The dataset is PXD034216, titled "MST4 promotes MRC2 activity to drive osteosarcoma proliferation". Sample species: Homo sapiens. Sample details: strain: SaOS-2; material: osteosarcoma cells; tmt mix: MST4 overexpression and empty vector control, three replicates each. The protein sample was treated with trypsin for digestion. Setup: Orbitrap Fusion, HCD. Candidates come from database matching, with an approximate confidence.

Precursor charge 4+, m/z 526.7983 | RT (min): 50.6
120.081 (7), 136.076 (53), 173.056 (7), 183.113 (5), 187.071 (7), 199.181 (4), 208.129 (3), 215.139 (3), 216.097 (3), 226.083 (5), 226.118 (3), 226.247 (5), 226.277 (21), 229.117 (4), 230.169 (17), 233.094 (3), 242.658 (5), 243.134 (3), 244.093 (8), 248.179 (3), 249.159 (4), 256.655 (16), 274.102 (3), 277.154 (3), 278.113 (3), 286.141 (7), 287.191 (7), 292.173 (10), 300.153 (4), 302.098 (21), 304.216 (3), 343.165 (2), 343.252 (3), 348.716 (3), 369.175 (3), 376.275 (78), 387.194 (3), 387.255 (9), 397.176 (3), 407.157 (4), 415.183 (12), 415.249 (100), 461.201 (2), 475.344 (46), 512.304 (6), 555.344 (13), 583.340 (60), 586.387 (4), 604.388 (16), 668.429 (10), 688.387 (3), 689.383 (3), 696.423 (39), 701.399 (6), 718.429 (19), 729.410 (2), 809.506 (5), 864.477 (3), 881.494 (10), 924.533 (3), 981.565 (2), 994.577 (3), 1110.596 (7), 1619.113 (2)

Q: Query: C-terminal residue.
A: K, lysine.

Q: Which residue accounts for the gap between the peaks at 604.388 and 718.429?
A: The gap comes to 114.041. The residue that fits is asparagine (N), residue mass 114.043.

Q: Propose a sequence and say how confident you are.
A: [TMT6plex]-GQPAIIDGELYNEVK[TMT6plex]
Match confidence: near certain

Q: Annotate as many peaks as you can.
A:
  415.249 b2
  376.275 y1
  583.340 b4
  136.076 immonium Y
  475.344 y2
  696.423 b5
  302.098 DGE internal
  718.429 y4
  230.169 intact tag
  604.388 y3
  555.344 a4
  415.183 IDGE internal
  881.494 y5
  668.429 a5
  387.255 a2
  244.093 NE internal
  173.056 DG internal
  286.141 IDG internal
  1110.596 b9
  287.191 b1
  187.071 GE internal
  701.399 y4-NH3
  512.304 b3
  226.083 NE-H2O internal
  809.506 b6
  300.153 GEL internal
  229.117 ID internal
  249.159 LY-CO internal
  407.157 YNE internal
  924.533 b7
  277.154 LY internal
  994.577 y6
  278.113 YN internal
  226.118 QP internal
  215.139 EL-CO internal
  216.097 NE-CO internal
  243.134 EL internal

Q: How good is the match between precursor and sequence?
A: The calculated m/z is 526.7977, so the error is +1.1 ppm.

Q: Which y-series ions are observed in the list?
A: y1, y2, y3, y4, y5 and y6.

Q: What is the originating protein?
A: Nuclear migration protein nudC (NUDC, Q9Y266), residues 213 to 227.